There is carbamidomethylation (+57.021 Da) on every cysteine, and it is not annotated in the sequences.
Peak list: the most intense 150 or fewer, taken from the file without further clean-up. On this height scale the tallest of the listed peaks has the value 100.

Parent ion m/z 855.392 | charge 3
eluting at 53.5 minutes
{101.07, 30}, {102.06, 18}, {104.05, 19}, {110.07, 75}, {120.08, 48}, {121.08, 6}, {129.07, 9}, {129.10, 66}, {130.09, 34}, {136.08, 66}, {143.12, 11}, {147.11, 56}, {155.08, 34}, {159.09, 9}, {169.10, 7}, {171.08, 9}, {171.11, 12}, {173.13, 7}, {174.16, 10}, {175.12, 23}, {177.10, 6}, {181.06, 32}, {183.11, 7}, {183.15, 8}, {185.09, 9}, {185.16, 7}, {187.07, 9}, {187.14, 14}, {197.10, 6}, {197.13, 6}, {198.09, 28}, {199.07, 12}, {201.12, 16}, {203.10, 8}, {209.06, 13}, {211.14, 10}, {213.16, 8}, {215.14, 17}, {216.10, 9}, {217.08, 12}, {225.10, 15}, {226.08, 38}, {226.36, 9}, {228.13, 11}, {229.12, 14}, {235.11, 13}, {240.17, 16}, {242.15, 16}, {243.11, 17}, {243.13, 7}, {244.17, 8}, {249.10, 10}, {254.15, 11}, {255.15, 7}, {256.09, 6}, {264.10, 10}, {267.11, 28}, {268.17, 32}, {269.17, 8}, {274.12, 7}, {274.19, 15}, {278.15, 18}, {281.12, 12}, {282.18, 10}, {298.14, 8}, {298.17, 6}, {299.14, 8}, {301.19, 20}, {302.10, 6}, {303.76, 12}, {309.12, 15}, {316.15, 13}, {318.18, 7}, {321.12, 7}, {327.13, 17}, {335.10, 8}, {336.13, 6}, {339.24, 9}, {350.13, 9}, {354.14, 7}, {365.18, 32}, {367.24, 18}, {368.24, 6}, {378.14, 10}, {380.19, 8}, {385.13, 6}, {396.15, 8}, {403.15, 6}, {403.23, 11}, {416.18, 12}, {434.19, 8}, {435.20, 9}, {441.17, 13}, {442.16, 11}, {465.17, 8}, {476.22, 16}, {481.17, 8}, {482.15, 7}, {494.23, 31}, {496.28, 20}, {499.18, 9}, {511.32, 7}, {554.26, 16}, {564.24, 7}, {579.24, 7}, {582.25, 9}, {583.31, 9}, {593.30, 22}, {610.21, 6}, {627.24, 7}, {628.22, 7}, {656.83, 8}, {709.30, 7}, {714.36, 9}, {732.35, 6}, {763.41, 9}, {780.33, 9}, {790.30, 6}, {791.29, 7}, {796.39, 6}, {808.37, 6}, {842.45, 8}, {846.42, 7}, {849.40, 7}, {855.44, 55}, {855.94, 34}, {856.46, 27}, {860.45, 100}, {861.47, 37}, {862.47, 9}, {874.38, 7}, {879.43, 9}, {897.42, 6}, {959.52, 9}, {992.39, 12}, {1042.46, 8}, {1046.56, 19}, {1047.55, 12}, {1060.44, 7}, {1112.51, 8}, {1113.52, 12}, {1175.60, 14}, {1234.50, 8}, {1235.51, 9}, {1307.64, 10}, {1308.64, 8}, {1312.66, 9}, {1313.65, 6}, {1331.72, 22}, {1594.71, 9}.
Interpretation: QNTDGEYAMLEHESVPGIVESMK
ID confidence: near certain
Calculated mass: 2563.1571 Da; Bond coverage: 12 of 22; From protein: Isocitrate dehydrogenase (NAD(+)) 3 non-catalytic subunit gamma, isoform A (Idh3g, Q8MT18); Location: 171-193
Peak labels: a1 (101.07), Imm-E (102.06), Imm-M (104.05), Imm-H (110.07), y1-H2O (129.10), y1-NH3 (130.09), Imm-Y (136.08), int(GI-CO) (143.12), y1 (147.11), int(PG) (155.08), int(GI) (171.11), int(IV-CO) (185.16), int(GE) (187.07), int(VP) (197.13), int(NT-H2O) (198.09), int(TD-H2O) (199.07), int(VE-CO) (201.12), int(IV) (213.16), int(LE-CO) (215.14), int(NT) (216.10), int(TD) (217.08), b2-H2O (225.10), b2-NH3 (226.08), int(VE) (229.12), int(YA) (235.11), b2 (243.11), int(LE) (243.13), int(EH-H2O) (249.10), int(VPG) (254.15), int(EH) (267.11), int(PGI) (268.17), int(PGI) iso1 (269.17), y2 (278.15), int(ESV-H2O) (298.14), int(DGE) (302.10), int(ESV) (316.15), b3-NH3 (327.13), int(HES-H2O) (336.13), int(GEY) (350.13), int(HES) (354.14), y3 (365.18), int(VPGI) (367.24), int(VPGI) iso1 (368.24), int(EHE-H2O) (378.14), int(LEH) (380.19), int(EHE) (396.15), int(TDGE) (403.15), b4-H2O (441.17), b4-NH3 (442.16), y4-H2O (476.22), y4 (494.23), b5-NH3 (499.18), y5 (593.30), b6-H2O (627.24), b6-NH3 (628.22), y12²⁺ (656.83), y7 (763.41), b7-H2O (790.30), b7-NH3 (791.29), y8-H2O (842.45), prec-H2O³⁺ (849.40), y8 (860.45), y9 (959.52), b9-H2O (992.39), y10 (1046.56), y11 (1175.60), b11-H2O (1234.50), y12 (1312.66)

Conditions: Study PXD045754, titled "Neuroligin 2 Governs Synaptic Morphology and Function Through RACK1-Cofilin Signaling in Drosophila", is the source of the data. The sample was obtained from Drosophila melanogaster. Peptides were generated by digestion with trypsin. The instrument was Q Exactive, and the fragmentation method was HCD.